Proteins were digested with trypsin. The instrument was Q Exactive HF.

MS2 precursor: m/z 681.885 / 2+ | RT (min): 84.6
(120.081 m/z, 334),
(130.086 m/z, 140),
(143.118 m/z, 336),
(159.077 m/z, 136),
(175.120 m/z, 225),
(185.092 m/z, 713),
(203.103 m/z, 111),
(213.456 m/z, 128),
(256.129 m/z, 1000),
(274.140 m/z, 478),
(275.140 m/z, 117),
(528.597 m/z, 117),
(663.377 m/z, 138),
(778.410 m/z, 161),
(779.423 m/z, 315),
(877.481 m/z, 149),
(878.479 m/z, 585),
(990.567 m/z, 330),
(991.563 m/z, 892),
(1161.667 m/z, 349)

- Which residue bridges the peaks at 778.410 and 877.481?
  They sit 99.071 apart, and that matches valine (V) (residue mass 99.068).

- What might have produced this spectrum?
  TTAVIVDEFVLR (99%)

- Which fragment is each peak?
  175.120 = y1 | 663.377 = y5 | 778.410 = y6 | 877.481 = y7 | 990.567 = y8 | 203.103 = b2 | 274.140 = b3 | 185.092 = b2-H2O | 256.129 = b3-H2O | 120.081 = imm F

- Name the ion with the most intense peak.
  m/z 256.129 is b3-H2O: the first 3 residues (TTA), charge 1+ after loss of water.

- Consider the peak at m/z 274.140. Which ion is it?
  The signal at m/z 274.140 is annotated b3: the first 3 residues (TTA), charge 1+.